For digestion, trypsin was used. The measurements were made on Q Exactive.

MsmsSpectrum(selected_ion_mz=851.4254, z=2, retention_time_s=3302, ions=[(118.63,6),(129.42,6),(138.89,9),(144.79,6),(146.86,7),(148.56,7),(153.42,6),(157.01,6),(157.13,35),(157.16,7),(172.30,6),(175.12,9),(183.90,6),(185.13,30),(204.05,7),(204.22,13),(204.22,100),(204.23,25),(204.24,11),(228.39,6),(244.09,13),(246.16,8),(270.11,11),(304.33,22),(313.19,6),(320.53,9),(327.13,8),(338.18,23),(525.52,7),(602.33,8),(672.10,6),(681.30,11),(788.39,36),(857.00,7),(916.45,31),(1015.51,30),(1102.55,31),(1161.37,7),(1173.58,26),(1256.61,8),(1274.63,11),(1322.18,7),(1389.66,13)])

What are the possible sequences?
1. ALQDTASVQGELNEAR - 99%

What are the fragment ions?
y1 +R = 175.12, y2 +A = 246.16, y5 +LNE = 602.33, y7 +GE = 788.39, y8 +Q = 916.45, y9 +V = 1015.51, y10 +S = 1102.55, y11 +A = 1173.58, y12 +T = 1274.63, y13 +D = 1389.66, b2 +AL = 185.13, b3 +Q = 313.19, y12-H2O = 1256.61, a2 = 157.13, QD internal = 244.09

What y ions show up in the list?
y1, y2, y5, y7, y8, y9, y10, y11, y12 and y13.

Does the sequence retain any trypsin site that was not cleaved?
None present.

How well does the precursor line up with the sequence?
+1.9 ppm, based on a calculated m/z of 851.4237.

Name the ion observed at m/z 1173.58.
m/z 1173.58 is identified as y11, representing the last 11 residues (ASVQGELNEAR), charge 1+.